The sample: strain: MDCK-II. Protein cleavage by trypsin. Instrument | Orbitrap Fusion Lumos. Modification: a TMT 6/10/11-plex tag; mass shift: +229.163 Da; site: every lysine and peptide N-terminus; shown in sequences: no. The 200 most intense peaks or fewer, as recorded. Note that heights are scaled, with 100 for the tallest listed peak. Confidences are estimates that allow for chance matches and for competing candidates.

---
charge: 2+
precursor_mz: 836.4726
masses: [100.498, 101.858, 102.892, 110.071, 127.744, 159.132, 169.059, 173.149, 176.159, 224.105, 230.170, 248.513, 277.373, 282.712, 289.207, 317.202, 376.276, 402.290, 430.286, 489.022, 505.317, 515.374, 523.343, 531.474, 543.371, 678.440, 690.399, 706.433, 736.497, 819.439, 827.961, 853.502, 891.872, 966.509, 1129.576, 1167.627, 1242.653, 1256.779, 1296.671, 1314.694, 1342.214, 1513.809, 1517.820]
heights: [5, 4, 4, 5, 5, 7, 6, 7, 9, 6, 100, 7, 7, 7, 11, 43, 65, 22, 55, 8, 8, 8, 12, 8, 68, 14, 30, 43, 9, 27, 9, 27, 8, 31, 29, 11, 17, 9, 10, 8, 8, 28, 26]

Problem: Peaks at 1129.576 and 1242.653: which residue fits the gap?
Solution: Peak-to-peak difference 113.077; matches leucine or isoleucine (L/I), residue mass 113.084.

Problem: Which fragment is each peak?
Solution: [(376.276, "y1 +K"), (505.317, "y2 +E"), (690.399, "y4 +GQ"), (819.439, "y5 +E"), (966.509, "y6 +F"), (1129.576, "y7 +Y"), (1242.653, "y8 +L"), (317.202, "b1 +S"), (430.286, "b2 +L"), (543.371, "b3 +L"), (706.433, "b4 +Y"), (853.502, "b5 +F"), (1167.627, "b8 +EGQ"), (1296.671, "b9 +E"), (289.207, "a1"), (402.290, "a2"), (515.374, "a3"), (678.440, "a4"), (827.961, "prec-NH3++"), (230.170, "whole tag")]

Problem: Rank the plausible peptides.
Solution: SLLYFEGQEK [confident]